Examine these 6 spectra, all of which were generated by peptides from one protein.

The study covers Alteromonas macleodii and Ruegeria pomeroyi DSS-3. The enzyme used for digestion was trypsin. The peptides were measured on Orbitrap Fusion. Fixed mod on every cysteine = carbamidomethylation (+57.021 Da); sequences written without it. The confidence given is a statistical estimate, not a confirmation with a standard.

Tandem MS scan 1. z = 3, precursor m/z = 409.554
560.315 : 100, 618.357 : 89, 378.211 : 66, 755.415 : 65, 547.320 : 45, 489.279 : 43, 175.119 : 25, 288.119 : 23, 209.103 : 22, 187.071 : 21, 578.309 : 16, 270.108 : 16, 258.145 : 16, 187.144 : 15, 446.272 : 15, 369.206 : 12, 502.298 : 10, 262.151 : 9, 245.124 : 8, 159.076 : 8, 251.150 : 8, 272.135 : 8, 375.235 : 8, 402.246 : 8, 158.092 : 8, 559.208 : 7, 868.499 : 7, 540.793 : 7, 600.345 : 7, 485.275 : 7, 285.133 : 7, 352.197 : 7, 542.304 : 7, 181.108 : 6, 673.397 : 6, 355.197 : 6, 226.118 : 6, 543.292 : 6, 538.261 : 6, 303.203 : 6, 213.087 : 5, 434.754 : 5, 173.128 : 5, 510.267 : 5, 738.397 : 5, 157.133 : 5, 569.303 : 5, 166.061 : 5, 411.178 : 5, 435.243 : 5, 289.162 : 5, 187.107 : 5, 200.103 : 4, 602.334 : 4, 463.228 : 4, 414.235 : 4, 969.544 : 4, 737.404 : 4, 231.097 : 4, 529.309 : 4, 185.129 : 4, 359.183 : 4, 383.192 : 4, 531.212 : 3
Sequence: AGETIHATALSR [99%]
Peak assignments: y1 = 175.119; y2 = 262.151; y3 = 375.235; y4 = 446.272; y5 = 547.320; y6 = 618.357; y7 = 755.415; y7(2+) = 378.211; y8 = 868.499; y8(2+) = 434.754; y9 = 969.544; y9(2+) = 485.275; y11(2+) = 578.309; y1-NH3 = 158.092; y2-NH3 = 245.124; y5-H2O = 529.309; y6-H2O = 600.345; y7-H2O = 737.404; y7-H2O(2+) = 369.206; y10-H2O(2+) = 540.793; y11-H2O(2+) = 569.303; AL-CO internal = 157.133; GE-CO internal = 159.076; HA-CO internal = 181.108; AL internal = 185.129; GE internal = 187.071; HA internal = 209.103; ET-H2O internal = 213.087; ET internal = 231.097; IH internal = 251.150; GET-H2O internal = 270.108; GET internal = 288.119; TIH internal = 352.197

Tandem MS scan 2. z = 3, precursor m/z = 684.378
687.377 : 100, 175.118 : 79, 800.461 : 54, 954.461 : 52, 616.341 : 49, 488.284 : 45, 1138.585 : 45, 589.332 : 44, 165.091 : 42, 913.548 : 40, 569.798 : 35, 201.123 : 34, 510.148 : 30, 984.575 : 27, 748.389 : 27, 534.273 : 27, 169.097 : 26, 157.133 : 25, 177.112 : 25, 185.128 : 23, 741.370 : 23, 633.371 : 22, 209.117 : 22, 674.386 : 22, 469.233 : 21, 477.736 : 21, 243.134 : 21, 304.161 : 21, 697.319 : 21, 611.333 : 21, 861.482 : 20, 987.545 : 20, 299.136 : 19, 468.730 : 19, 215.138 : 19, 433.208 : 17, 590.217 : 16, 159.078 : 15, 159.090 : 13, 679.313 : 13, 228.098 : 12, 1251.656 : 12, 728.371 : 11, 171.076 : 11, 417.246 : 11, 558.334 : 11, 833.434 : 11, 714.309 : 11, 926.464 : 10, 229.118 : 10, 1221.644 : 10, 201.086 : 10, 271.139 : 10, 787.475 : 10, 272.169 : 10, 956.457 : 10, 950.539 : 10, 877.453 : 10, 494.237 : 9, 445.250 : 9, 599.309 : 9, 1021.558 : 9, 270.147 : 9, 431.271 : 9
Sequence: ADRPGAEVSALALLAQALER [99%]
Peak assignments: y1 = 175.118; y2 = 304.161; y3 = 417.246; y4 = 488.284; y5 = 616.341; y6 = 687.377; y7 = 800.461; y8 = 913.548; y9 = 984.575; b7 = 697.319; b10 = 954.461; b10(2+) = 477.736; b11(2+) = 534.273; b12 = 1138.585; b12(2+) = 569.798; b13 = 1251.656; y5-NH3 = 599.309; b7-H2O = 679.313; b9-H2O(2+) = 433.208; b10-H2O(2+) = 468.730; a2 = 159.078; a10 = 926.464; AL-CO internal = 157.133; AL internal = 185.128; AE internal = 201.086; EV-CO internal = 201.123; LE-CO internal = 215.138; EV internal = 229.118; LE internal = 243.134; AQA internal = 271.139; b10-H2O(2+) isotope = 469.233
Likely also present: TGSAYYAPATSAIEMAEAYLKDQKR (4+, m/z 684.59): y3 = 431.271; b7 = 714.309; y6 = 787.475; y7 = 950.539

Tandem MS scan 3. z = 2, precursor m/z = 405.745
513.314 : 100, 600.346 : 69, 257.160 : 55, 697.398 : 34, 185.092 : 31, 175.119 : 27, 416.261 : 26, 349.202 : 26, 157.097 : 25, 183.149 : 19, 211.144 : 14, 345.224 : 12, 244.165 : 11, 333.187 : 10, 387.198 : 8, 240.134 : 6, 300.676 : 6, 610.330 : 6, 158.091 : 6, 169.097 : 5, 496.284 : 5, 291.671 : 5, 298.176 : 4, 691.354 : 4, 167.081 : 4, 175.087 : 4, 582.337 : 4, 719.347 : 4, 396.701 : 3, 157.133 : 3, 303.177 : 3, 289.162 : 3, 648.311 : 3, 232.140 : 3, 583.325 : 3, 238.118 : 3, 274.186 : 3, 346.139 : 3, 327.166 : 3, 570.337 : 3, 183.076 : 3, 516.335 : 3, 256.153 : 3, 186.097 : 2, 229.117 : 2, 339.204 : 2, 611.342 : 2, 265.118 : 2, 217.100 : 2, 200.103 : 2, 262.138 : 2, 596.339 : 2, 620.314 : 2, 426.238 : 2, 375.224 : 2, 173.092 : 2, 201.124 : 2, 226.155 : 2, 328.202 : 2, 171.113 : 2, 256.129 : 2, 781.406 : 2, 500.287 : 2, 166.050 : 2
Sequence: LPSPAAVR [99%]
Peak assignments: y1 = 175.119; y2 = 274.186; y3 = 345.224; y4 = 416.261; y5 = 513.314; y5(2+) = 257.160; y6 = 600.346; y6(2+) = 300.676; y7 = 697.398; y7(2+) = 349.202; b2 = 211.144; b3 = 298.176; y1-NH3 = 158.091; y5-NH3 = 496.284; y6-H2O = 582.337; y6-H2O(2+) = 291.671; a2 = 183.149; PS-CO internal = 157.097; PS-H2O internal = 167.081; PA internal = 169.097; AV internal = 171.113; PS internal = 185.092; SPA-H2O internal = 238.118; PAA internal = 240.134; SPA internal = 256.129; SPAA internal = 327.166; PAAV internal = 339.204; PS internal isotope = 186.097

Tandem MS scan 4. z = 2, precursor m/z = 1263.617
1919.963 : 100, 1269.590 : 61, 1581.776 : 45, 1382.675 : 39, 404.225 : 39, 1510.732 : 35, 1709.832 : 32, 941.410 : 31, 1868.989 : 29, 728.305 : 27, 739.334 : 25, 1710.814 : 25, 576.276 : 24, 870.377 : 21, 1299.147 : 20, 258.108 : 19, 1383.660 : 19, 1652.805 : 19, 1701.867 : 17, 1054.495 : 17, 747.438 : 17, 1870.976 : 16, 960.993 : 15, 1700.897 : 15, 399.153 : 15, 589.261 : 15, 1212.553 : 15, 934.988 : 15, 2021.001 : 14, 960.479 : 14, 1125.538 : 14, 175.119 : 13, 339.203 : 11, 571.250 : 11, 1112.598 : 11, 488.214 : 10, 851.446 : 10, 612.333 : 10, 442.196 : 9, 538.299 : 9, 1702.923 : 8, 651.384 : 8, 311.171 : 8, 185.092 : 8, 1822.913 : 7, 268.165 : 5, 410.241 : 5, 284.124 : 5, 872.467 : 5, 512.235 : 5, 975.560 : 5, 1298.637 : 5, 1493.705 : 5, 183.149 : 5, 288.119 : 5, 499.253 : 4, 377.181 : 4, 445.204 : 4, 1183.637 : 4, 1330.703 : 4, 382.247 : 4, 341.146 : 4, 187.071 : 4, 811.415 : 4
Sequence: ADAFTTPLGAAQLGSALAMYGDQTR [99%]
Peak assignments: y1 = 175.119; y3 = 404.225; y5 = 576.276; y6 = 739.334; y7 = 870.377; y8 = 941.410; y9 = 1054.495; y10 = 1125.538; y11 = 1212.553; y12 = 1269.590; y13 = 1382.675; y14 = 1510.732; y15 = 1581.776; y16 = 1652.805; y17 = 1709.832; y18 = 1822.913; y19 = 1919.963; y19(2+) = 960.479; y20 = 2021.001; b2 = 187.071; b3 = 258.108; y14-NH3 = 1493.705; b5-H2O = 488.214; b6-H2O = 589.261; PLG internal = 268.165; PLGA internal = 339.203; PLGAA internal = 410.241; PLGAAQ internal = 538.299

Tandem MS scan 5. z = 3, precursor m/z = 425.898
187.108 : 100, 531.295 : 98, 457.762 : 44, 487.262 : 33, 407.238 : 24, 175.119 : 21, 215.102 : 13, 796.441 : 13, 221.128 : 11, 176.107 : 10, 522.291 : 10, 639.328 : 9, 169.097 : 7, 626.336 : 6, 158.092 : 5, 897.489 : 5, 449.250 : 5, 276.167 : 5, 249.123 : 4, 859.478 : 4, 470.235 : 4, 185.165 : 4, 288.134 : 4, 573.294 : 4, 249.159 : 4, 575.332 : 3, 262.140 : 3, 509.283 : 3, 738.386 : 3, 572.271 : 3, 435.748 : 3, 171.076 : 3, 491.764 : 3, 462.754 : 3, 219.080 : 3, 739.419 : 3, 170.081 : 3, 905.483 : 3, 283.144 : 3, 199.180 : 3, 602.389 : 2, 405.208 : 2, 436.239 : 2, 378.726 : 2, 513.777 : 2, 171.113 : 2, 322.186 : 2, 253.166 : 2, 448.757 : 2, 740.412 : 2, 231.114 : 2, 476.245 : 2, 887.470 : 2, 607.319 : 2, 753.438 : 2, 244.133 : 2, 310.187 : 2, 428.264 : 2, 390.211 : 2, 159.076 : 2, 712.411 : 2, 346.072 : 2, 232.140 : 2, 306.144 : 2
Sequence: DVFTGLRPGSAR [99%]
Peak assignments: y1 = 175.119; y4 = 390.211; y5 = 487.262; y5(2+) = 244.133; y6(2+) = 322.186; y7(2+) = 378.726; y8(2+) = 407.238; y9(2+) = 457.762; y10(2+) = 531.295; b2 = 215.102; y1-NH3 = 158.092; y5-NH3 = 470.235; y6-NH3 = 626.336; y7-NH3 = 739.419; y8-NH3 = 796.441; y9-NH3 = 897.489; y9-H2O(2+) = 448.757; y9-NH3(2+) = 449.250; y10-H2O(2+) = 522.291; a2 = 187.108; TG internal = 159.076; GL internal = 171.113; FT-CO internal = 221.128; FT-H2O internal = 231.114; FT internal = 249.123; FTG-H2O internal = 288.134; FTG internal = 306.144; TGLR internal = 428.264

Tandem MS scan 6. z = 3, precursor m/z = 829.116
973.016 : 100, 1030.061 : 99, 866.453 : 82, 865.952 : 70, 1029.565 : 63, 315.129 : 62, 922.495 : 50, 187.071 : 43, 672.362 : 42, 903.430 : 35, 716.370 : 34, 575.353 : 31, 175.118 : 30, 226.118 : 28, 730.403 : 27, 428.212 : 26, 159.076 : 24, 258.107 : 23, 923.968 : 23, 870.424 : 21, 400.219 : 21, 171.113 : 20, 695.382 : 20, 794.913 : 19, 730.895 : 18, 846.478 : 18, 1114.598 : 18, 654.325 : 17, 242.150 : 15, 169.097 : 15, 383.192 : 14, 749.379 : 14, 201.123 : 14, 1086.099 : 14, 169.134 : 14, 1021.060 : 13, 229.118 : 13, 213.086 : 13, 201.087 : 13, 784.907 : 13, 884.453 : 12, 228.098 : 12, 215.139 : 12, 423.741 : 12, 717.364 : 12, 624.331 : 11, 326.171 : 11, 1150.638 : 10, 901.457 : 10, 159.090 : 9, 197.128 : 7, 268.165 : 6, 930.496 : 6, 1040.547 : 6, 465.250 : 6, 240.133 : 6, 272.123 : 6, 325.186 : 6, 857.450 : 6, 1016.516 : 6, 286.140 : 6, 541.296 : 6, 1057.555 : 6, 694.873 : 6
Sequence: DAAGLLTLAAEAGSAVIDRDSLISR [99%]
Peak assignments: y1 = 175.118; y5 = 575.353; y7 = 846.478; y7(2+) = 423.741; y13(2+) = 694.873; y14(2+) = 730.403; y15(2+) = 794.913; y17(2+) = 865.952; y18(2+) = 922.495; y19(2+) = 973.016; y20(2+) = 1029.565; y21(2+) = 1086.099; y22(2+) = 1114.598; b2 = 187.071; b3 = 258.107; b4 = 315.129; b5 = 428.212; b6 = 541.296; y6-H2O = 672.362; y9-NH3 = 1057.555; b7-H2O = 624.331; a2 = 159.076; a5 = 400.219; GL internal = 171.113; LT-H2O internal = 197.128; AE internal = 201.087; SL internal = 201.123; LT internal = 215.139; ID internal = 229.118; AGL internal = 242.150; AAE internal = 272.123; y17(2+) isotope = 866.453; y20(2+) isotope = 1030.061

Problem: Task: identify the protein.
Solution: PAN domain protein (SPO0133, Q5LWT4, Ruegeria pomeroyi).